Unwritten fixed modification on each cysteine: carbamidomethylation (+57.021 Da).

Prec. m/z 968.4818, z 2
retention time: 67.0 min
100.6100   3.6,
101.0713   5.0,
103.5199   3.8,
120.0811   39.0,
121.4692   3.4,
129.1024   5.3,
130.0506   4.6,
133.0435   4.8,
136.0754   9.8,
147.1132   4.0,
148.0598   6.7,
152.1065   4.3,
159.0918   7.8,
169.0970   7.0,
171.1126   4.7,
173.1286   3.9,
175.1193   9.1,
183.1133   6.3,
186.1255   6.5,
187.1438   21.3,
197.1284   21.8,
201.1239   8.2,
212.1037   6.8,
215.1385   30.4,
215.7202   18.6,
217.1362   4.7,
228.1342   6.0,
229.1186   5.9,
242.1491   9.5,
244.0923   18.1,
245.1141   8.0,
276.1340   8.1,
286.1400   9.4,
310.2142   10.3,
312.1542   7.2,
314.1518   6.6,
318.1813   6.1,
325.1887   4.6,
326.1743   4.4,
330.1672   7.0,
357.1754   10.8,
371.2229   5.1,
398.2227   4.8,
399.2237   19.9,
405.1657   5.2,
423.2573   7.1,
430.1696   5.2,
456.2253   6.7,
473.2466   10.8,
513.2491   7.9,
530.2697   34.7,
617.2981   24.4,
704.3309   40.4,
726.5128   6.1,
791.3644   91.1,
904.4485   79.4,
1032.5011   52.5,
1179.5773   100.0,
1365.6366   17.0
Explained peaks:
m/z 175.1193: y(1)
m/z 473.2466: y(4)
m/z 530.2697: y(5)
m/z 617.2981: y(6)
m/z 704.3309: y(7)
m/z 791.3644: y(8)
m/z 1179.5773: y(11)
m/z 1365.6366: y(12)
m/z 215.1385: b(2)
m/z 904.4485: b(7)
m/z 1032.5011: b(8)
m/z 456.2253: y(4)-NH3
m/z 513.2491: y(5)-NH3
m/z 197.1284: b(2)-H2O
m/z 310.2142: b(3)-H2O
m/z 187.1438: a(2)
m/z 173.1286: internal LS-CO
m/z 183.1133: internal LS-H2O
m/z 201.1239: internal LS
m/z 212.1037: internal PN
m/z 229.1186: internal LD
m/z 242.1491: internal QL
m/z 244.0923: internal DQ
m/z 276.1340: internal FQ
m/z 312.1542: internal TLD-H2O
m/z 330.1672: internal TLD
m/z 357.1754: internal LDQ
m/z 430.1696: internal DQW
m/z 101.0713: Imm-Q
m/z 120.0811: Imm-F
m/z 159.0918: Imm-W
Best hit: LTLDQWFQLSSSGPNSR
Est. probability: 0.99
Other possibilities: none in contention
Mods: none; Elemental formula: C85H130N24O28; Calculated monoisotopic mass: 1934.9486 Da; Share of listed intensity explained: 79%; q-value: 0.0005; Species: Mus musculus; Order taken from the database: L1-T2, L3-Q5, P14-S16

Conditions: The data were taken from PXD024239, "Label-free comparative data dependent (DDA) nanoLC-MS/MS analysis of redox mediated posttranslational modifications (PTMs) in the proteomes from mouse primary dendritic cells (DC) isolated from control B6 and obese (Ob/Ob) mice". Sample origin: Mus musculus. For digestion, trypsin was used. Measured on Q Exactive HF.